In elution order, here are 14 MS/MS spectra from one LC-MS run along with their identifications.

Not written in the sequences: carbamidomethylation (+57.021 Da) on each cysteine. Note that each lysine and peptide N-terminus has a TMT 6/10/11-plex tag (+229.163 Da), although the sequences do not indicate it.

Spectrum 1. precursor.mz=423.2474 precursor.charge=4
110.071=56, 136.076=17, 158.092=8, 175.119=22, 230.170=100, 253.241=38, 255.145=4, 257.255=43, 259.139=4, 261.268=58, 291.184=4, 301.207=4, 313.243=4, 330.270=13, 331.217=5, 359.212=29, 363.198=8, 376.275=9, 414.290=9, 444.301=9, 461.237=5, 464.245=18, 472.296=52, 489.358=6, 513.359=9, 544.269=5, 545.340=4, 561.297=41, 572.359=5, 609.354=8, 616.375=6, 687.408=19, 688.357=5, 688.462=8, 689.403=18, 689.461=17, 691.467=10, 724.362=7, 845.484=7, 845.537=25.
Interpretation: ELHKYPTSTR (very high)
Elemental formula: C70[13C]8H126N18[15N]2O21
Monoisotopic mass: 1688.9615 Da
Precursor mass error: -0.6 ppm
Protein match: Uncharacterized protein (MGAL_10B019303, A0A8B6C9C6)
Annotation: 110.071 (imm. H); 136.076 (imm. Y); 158.092 (y1-17); 175.119 (y1); 230.170 (tag ion); 259.139 (y2-17); 331.217 (a1); 359.212 (b1); 363.198 (y3); 444.301 (a2); 464.245 (y4); 472.296 (b2); 544.269 (y5-17); 561.297 (y5); 609.354 (b3); 724.362 (y6); 845.484 (p^2)

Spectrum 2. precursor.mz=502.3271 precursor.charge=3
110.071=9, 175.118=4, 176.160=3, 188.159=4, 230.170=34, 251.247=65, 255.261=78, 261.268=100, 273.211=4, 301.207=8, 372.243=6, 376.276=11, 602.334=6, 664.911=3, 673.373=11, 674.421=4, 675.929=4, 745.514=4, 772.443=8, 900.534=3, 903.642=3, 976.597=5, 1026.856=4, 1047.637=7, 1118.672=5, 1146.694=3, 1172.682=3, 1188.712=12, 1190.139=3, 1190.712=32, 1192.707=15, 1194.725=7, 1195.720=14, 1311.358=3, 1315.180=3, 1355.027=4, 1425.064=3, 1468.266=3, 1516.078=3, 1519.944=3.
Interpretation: AATEAVKK (high)
Elemental formula: C59[13C]12H124N13[15N]3O18
Monoisotopic mass: 1503.9593 Da
Precursor mass error: +0.1 ppm
Protein match: T-complex protein 1 subunit eta (MGAL_10B032682, A0A8B6BET1)
Annotation: 230.170 (tag ion); 273.211 (a1); 301.207 (b1); 372.243 (b2); 376.276 (y1); 602.334 (b4); 673.373 (b5); 772.443 (b6); 903.642 (y4)

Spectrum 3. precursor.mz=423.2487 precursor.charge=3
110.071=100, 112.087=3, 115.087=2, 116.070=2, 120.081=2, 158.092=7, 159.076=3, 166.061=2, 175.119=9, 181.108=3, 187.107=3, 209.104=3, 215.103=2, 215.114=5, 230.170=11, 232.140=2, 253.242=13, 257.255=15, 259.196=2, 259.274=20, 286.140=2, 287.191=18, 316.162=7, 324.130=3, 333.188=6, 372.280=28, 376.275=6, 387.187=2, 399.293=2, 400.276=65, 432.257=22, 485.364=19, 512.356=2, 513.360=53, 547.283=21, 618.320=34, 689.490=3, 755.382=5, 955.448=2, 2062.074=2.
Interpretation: GLIHADVTGR (very high)
Elemental formula: C52[13C]4H95N16[15N]O16
Monoisotopic mass: 1266.7247 Da
Precursor mass error: -0.4 ppm
Protein match: Dystonin (MGAL_10B065686, A0A8B6GZS7)
Annotation: 110.071 (imm. H); 112.087 (imm. R-17); 158.092 (y1-17); 159.076 (internal TG); 175.119 (y1); 181.108 (internal HA-28); 187.107 (internal DV-28); 209.104 (internal HA); 215.103 (internal DV); 215.114 (y2-17); 230.170 (tag ion); 232.140 (y2); 259.196 (a1); 286.140 (internal ADV); 287.191 (b1); 316.162 (y3-17); 324.130 (internal HAD); 333.188 (y3); 372.280 (a2); 387.187 (internal ADVT); 400.276 (b2); 432.257 (y4); 485.364 (a3); 513.360 (b3); 547.283 (y5); 618.320 (y6); 755.382 (y7)

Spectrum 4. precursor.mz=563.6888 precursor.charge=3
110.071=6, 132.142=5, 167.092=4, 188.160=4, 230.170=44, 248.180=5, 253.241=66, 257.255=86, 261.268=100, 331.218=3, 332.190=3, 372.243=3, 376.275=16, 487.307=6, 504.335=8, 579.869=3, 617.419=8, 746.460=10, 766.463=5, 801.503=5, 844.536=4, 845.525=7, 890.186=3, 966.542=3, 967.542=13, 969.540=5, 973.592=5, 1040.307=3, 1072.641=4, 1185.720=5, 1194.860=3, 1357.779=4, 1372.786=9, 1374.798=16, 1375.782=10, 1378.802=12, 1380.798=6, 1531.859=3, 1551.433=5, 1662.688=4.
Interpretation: EKQVELQK (high)
Elemental formula: C67[13C]12H136N15[15N]3O21
Monoisotopic mass: 1688.0441 Da
Precursor mass error: +0.3 ppm
Annotation: 230.170 (tag ion); 331.218 (a1); 376.275 (y1); 487.307 (y6^2); 504.335 (y2); 617.419 (y3); 746.460 (y4); 844.536 (b3); 845.525 (y5); 973.592 (y6); 1072.641 (b5); 1185.720 (b6)

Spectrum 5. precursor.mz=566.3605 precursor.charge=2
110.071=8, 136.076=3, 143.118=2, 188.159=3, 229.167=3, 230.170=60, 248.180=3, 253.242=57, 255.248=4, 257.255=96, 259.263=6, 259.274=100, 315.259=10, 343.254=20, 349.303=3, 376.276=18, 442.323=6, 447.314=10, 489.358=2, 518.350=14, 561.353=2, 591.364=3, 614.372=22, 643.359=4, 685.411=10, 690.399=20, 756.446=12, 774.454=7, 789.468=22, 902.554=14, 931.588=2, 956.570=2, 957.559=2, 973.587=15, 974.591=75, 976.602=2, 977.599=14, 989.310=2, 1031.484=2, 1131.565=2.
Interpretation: LVGDAAK (very high)
Elemental formula: C45[13C]8H92N10[15N]2O14
Monoisotopic mass: 1130.7065 Da
Precursor mass error: -0.1 ppm
Annotation: 230.170 (tag ion); 315.259 (a1); 343.254 (b1); 376.276 (y1); 442.323 (b2); 447.314 (y2); 518.350 (y3); 614.372 (b4); 685.411 (b5); 690.399 (y5); 756.446 (b6); 789.468 (y6)

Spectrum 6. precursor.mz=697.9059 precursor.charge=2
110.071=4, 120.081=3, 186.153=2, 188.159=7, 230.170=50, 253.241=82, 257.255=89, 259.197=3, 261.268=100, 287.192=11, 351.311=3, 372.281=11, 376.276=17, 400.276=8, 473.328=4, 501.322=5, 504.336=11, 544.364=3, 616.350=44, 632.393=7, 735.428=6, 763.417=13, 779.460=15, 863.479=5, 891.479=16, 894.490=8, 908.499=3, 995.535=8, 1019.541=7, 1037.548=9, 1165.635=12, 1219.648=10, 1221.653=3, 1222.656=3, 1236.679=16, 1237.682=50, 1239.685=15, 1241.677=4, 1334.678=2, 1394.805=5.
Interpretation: GLTDFQQK (very high)
Elemental formula: C57[13C]8H105N13[15N]2O18
Monoisotopic mass: 1393.7971 Da
Precursor mass error: +0.1 ppm
Protein match: Hsp90 chaperone protein kinase-targeting subunit (MGAL_10B003765, A0A8B6E8R1)
Annotation: 120.081 (imm. F); 230.170 (tag ion); 259.197 (a1); 287.192 (b1); 372.281 (a2); 376.276 (y1); 400.276 (b2); 473.328 (a3); 501.322 (b3); 504.336 (y2); 616.350 (b4); 632.393 (y3); 735.428 (a5); 763.417 (b5); 779.460 (y4); 863.479 (a6); 891.479 (b6); 894.490 (y5); 995.535 (y6); 1019.541 (b7); 1394.805 (p)

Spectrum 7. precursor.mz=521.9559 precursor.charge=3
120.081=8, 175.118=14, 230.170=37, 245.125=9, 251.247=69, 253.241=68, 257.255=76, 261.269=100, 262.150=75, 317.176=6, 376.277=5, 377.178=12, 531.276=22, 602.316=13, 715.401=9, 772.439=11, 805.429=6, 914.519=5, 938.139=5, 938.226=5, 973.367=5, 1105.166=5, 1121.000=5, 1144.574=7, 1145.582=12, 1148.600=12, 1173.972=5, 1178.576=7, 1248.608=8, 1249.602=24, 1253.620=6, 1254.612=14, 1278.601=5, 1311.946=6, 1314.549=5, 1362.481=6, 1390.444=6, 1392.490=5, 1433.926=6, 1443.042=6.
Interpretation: WDALKDDSR (very high)
Elemental formula: C63[13C]8H112N16[15N]2O21
Monoisotopic mass: 1562.8459 Da
Precursor mass error: +0.0 ppm
Protein match: RNA helicase (MGAL_10B055358, A0A8B6C6W9)
Annotation: 175.118 (y1); 230.170 (tag ion); 245.125 (y2-17); 262.150 (y2); 377.178 (y3); 531.276 (b2); 602.316 (b3); 715.401 (b4); 1148.600 (y8)

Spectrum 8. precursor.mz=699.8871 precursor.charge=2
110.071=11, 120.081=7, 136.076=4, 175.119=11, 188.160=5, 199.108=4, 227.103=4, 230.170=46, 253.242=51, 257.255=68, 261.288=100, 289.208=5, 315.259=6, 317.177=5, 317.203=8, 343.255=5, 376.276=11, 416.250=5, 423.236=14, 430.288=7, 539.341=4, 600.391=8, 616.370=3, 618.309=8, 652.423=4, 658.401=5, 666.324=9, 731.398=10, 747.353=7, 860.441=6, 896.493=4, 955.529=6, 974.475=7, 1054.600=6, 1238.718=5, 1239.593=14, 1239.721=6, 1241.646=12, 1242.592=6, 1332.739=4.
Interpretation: SWDELYK (high)
Elemental formula: C60[13C]8H101N11[15N]2O18
Monoisotopic mass: 1397.7597 Da
Precursor mass error: -0.0 ppm
Protein match: Uncharacterized protein (AM593_08289, A0A3L5TQ22)
Annotation: 136.076 (imm. Y); 230.170 (tag ion); 289.208 (a1); 317.203 (b1); 376.276 (y1); 539.341 (y2); 618.309 (b3); 652.423 (y3); 747.353 (b4); 860.441 (b5); 896.493 (y5)

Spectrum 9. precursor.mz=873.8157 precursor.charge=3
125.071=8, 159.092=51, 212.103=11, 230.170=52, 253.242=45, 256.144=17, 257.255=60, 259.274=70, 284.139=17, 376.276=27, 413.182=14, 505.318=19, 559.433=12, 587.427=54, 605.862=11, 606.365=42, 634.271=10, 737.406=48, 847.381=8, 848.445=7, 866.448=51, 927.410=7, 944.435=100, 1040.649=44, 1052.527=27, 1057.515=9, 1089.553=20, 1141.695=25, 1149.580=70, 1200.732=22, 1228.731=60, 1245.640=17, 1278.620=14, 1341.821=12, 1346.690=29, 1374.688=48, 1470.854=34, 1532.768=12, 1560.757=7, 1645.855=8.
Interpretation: KPQLDTSIEPWEMTEK (very high)
Elemental formula: C109[13C]12H194N23[15N]3O35S
Monoisotopic mass: 2618.4234 Da
Precursor mass error: +0.7 ppm
Annotation: 159.092 (imm. W); 230.170 (tag ion); 256.144 (internal PW-28); 284.139 (internal PW); 376.276 (y1); 413.182 (internal EPW); 505.318 (y2); 559.433 (a1); 587.427 (b1); 605.862 (b7-18^2); 606.365 (y3); 737.406 (y4); 848.445 (y5-18); 866.448 (y5); 1040.649 (b5); 1052.527 (y6); 1141.695 (b6); 1149.580 (y7); 1200.732 (a7); 1228.731 (b7); 1278.620 (y8); 1341.821 (b8); 1374.688 (y9-17); 1470.854 (b9)
Apparently also in the isolation window: RWEATSEVGEWIPNVNAGGCR (3+), giving 634.271 (y6); 847.381 (y8); 944.435 (y9); 1057.515 (y10); 1089.553 (b7); 1245.640 (b9); 1560.757 (b11)

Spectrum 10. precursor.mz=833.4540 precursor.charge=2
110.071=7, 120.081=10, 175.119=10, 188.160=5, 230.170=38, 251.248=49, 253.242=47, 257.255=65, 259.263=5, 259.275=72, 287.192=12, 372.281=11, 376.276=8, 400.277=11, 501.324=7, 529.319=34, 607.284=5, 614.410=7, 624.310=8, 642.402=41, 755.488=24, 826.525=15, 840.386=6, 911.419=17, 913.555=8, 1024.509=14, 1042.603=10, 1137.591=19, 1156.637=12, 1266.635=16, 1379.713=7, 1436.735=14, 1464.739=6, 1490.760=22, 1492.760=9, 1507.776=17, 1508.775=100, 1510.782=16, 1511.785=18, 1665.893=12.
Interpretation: GLELIASENFTSR (very high)
Elemental formula: C70[13C]4H121N18[15N]O24
Monoisotopic mass: 1664.8936 Da
Precursor mass error: -0.1 ppm
Protein match: Serine hydroxymethyltransferase (MGAL_10B048734, A0A8B6GKD8)
Annotation: 120.081 (imm. F); 175.119 (y1); 230.170 (tag ion); 287.192 (b1); 372.281 (a2); 400.277 (b2); 501.324 (a3); 529.319 (b3); 607.284 (y5-17); 614.410 (a4); 624.310 (y5); 642.402 (b4); 755.488 (b5); 826.525 (b6); 840.386 (y7); 911.419 (y8); 913.555 (b7); 1024.509 (y9); 1042.603 (b8); 1137.591 (y10); 1156.637 (b9); 1266.635 (y11); 1379.713 (y12); 1665.893 (p)

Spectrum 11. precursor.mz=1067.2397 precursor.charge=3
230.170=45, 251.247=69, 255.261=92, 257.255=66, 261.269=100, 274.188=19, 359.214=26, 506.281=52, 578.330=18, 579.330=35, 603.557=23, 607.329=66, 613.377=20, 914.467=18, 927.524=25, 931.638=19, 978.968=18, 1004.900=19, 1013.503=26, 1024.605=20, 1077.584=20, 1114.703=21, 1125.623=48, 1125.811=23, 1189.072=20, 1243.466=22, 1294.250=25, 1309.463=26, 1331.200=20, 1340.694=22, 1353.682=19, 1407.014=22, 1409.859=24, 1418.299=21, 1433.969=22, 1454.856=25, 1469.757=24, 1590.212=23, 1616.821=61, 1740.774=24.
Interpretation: EFTPPPDKGGVFENTPTPSLQVEVR (high)
Elemental formula: C139[13C]8H229N33[15N]2O44
Monoisotopic mass: 3198.6967 Da
Precursor mass error: +0.2 ppm
Protein match: LIM zinc-binding domain-containing protein (MGAL_10B005440, A0A8B6GV25)
Annotation: 230.170 (tag ion); 274.188 (y2); 359.214 (b1); 506.281 (b2); 579.330 (a3); 607.329 (b3); 927.524 (y8); 1013.503 (b7); 1125.623 (y10); 1469.757 (y13); 1616.821 (y14)

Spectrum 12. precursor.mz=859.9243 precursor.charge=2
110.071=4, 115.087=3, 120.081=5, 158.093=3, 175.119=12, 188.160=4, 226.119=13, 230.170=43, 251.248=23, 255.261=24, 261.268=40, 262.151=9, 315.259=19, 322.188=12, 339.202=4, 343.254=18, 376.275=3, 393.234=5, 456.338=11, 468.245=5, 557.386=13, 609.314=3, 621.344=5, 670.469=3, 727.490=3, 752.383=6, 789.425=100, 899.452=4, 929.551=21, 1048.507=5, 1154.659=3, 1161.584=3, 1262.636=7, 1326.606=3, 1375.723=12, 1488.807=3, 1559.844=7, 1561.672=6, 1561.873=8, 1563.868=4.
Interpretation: YVEMFPQFADSR (high)
Elemental formula: C76[13C]4H116N17[15N]O22S
Monoisotopic mass: 1717.8337 Da
Precursor mass error: +0.2 ppm
Protein match: Alpha-soluble NSF attachment protein (MGAL_10B080454, A0A8B6BFS9)
Annotation: 120.081 (imm. F); 158.093 (y1-17); 175.119 (y1); 230.170 (tag ion); 262.151 (y2); 393.234 (b1); 621.344 (b3); 752.383 (b4); 899.452 (b5); 1326.606 (y11)

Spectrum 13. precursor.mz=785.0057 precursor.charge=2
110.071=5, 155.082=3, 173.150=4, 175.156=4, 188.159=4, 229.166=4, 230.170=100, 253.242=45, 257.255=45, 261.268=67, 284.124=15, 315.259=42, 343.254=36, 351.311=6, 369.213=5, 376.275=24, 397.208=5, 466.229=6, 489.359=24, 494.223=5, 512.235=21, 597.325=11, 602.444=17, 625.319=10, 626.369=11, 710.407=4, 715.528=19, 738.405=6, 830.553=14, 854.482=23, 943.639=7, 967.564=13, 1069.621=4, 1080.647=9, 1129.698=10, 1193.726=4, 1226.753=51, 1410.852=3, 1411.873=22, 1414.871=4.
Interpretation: LPGEIDLILK (very high)
Elemental formula: C68[13C]8H131N13[15N]2O19
Monoisotopic mass: 1567.9955 Da
Precursor mass error: +0.9 ppm
Protein match: NAD(P)H oxidase (H2O2-forming) (MGAL_10B090349, A0A8B6GX76)
Annotation: 155.082 (internal PG); 230.170 (tag ion); 284.124 (internal PGE); 315.259 (a1); 343.254 (b1); 376.275 (y1); 397.208 (internal PGEI); 489.359 (y2); 512.235 (internal PGEID); 602.444 (y3); 625.319 (internal PGEIDL); 626.369 (b4); 715.528 (y4); 830.553 (y5); 854.482 (b6); 943.639 (y6); 967.564 (b7); 1080.647 (b8); 1129.698 (y8); 1193.726 (b9); 1226.753 (y9)

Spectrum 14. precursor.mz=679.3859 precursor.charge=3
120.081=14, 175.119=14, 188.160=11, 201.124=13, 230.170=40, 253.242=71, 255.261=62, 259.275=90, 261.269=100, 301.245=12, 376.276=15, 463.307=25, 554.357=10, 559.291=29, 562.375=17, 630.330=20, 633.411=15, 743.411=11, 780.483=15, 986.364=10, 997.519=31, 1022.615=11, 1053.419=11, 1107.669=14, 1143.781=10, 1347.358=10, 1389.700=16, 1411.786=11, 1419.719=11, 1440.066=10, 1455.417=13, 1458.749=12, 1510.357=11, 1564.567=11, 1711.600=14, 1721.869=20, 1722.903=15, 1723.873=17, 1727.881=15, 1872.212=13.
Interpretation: VDDAIRDLEFAVSK (very high)
Elemental formula: C85[13C]8H152N20[15N]2O28
Monoisotopic mass: 2035.1356 Da
Precursor mass error: +0.2 ppm
Protein match: Mitochondrial import receptor subunit TOM70 (MGAL_10B059104, A0A8B6EBS0)
Annotation: 120.081 (imm. F); 230.170 (tag ion); 301.245 (a1); 376.276 (y1); 463.307 (y2); 559.291 (b3); 562.375 (y3); 630.330 (b4); 633.411 (y4); 743.411 (b5); 780.483 (y5); 997.519 (b7-17); 1022.615 (y7)

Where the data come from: Source organism: Mytilus galloprovincialis. Sample conditions: run type: fraction series; material: gills; mixed conditions: control, solvent control (acetone) and TDCPP 10 µg/L at 7 and 28 days; extract: high pH reversed-phase peptide fraction; fraction: fraction 5. enzyme=trypsin. The instrument in this experiment was LTQ Orbitrap Elite.